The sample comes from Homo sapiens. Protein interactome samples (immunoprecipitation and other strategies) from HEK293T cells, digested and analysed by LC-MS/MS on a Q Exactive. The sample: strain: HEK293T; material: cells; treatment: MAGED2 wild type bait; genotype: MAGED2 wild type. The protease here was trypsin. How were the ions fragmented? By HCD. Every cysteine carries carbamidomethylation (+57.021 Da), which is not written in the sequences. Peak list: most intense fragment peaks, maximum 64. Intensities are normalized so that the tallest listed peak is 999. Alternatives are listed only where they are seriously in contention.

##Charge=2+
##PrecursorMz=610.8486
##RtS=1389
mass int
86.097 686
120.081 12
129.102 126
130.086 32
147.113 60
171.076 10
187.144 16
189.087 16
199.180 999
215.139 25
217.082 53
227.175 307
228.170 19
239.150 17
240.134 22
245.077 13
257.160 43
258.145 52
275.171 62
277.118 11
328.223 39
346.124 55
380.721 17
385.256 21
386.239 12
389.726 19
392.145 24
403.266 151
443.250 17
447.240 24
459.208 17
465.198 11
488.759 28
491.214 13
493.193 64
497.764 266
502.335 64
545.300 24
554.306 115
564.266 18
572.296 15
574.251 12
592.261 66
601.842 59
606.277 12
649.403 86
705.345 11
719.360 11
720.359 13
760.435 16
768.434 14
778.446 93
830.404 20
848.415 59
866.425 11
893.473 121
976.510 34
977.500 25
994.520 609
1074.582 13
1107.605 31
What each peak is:
147.113  y1 +K
275.171  y2 +Q
403.266  y3 +K
502.335  y4 +V
649.403  y5 +F
778.446  y6 +E
389.726  y6++
893.473  y7 +D
447.240  y7++
994.520  y8 +T
497.764  y8++
1107.605  y9 +I
554.306  y9++
227.175  b2 +LI
328.223  b3 +T
443.250  b4 +D
572.296  b5 +E
719.360  b6 +F
1074.582  b9 +VKQ
129.102  y1-H2O
130.086  y1-NH3
257.160  y2-H2O
258.145  y2-NH3
385.256  y3-H2O
386.239  y3-NH3
760.435  y6-H2O
380.721  y6-H2O++
976.510  y8-H2O
977.500  y8-NH3
488.759  y8-H2O++
545.300  y9-H2O++
199.180  a2
601.842  p-H2O++
187.144  int(IT-CO)
189.087  int(TD-CO)
215.139  int(IT)
217.082  int(TD)
228.170  int(VK)
245.077  int(DE)
277.118  int(EF)
346.124  int(TDE)
392.145  int(DEF)
459.208  int(ITDE)
491.214  int(DEFV)
493.193  int(TDEF)
86.097  immonium L/I
120.081  immonium F
Candidates, best first:
1) LITDEFVKQK [0.99]
Elemental formula: C56H93N13O17
Precursor error: +1.2 ppm
Neutral mass: 1219.683 Da
Stretches of unproven order: none